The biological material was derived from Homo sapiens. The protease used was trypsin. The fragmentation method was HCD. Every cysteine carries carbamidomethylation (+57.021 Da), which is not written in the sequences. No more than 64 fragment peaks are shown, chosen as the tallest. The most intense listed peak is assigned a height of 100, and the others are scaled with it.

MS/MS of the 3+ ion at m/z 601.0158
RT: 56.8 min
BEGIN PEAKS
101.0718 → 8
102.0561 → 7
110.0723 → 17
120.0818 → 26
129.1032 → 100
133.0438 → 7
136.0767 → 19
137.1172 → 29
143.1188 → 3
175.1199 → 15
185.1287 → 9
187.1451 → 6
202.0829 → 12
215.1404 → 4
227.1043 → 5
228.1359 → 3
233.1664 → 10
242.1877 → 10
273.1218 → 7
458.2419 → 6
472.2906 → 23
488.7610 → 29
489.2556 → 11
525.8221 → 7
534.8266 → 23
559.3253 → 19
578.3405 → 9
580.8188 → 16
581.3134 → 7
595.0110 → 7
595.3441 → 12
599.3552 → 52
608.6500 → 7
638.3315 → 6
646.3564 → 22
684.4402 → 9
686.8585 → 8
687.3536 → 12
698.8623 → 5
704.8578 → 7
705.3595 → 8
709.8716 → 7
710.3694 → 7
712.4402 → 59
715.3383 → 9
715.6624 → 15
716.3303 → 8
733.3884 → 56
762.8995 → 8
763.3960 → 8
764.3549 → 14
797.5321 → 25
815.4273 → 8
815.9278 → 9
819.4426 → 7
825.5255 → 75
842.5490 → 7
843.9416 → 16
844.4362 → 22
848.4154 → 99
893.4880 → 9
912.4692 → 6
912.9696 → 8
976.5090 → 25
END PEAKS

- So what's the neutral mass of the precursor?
  The expression (m/z − 1.00728) × 3 evaluates to 1800.026 Da.

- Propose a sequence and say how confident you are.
  RLSLELLKDSSSPSLR (very strong)

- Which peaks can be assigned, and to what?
  y1 175.1199 | y4 472.2906 | y5 559.3253 | y6 646.3564 | y7 733.3884 | y8 848.4154 | y9 976.5090 | y9++ 488.7610 | b5 599.3552 | b6 712.4402 | b7 825.5255 | b9++ 534.8266 | b10++ 578.3405 | y4-NH3++ 228.1359 | b9-H2O++ 525.8221 | a6 684.4402 | a7 797.5321 | precursor-H2O+++ 595.0110 | precursor-NH3+++ 595.3441 | int. LK 242.1877 | immonium E 102.0561

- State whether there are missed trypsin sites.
  2, after R1 and K8.